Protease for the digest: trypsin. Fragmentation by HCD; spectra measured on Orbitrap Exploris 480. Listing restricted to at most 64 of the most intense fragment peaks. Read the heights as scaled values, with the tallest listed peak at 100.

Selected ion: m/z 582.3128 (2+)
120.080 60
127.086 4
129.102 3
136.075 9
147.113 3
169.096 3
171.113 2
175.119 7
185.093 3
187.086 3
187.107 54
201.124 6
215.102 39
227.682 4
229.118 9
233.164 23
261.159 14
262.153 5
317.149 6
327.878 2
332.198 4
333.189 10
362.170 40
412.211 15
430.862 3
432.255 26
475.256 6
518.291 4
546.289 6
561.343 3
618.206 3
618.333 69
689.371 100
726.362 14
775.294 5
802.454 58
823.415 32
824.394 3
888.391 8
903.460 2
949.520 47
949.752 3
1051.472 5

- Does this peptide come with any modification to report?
  No reportable modification.

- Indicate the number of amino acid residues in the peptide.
  Number of residues: 10.

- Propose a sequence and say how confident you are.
  DVFLAWVASR (confidence 0.99)

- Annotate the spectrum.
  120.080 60 imm(F)
127.086 4 n/a
129.102 3 n/a
136.075 9 n/a
147.113 3 n/a
169.096 3 n/a
171.113 2 internal VA
175.119 7 y1
185.093 3 n/a
187.086 3 n/a
187.107 54 a2
201.124 6 n/a
215.102 39 b2
227.682 4 n/a
229.118 9 n/a
233.164 23 internal FL-CO
261.159 14 internal FL
262.153 5 y2
317.149 6 n/a
327.878 2 n/a
332.198 4 internal FLA
333.189 10 y3
362.170 40 b3
412.211 15 n/a
430.862 3 n/a
432.255 26 y4
475.256 6 b4
518.291 4 n/a
546.289 6 b5
561.343 3 n/a
618.206 3 n/a
618.333 69 y5
689.371 100 y6
726.362 14 n/a
775.294 5 n/a
802.454 58 y7
823.415 32 n/a
824.394 3 n/a
888.391 8 n/a
903.460 2 n/a
949.520 47 y8
949.752 3 n/a
1051.472 5 n/a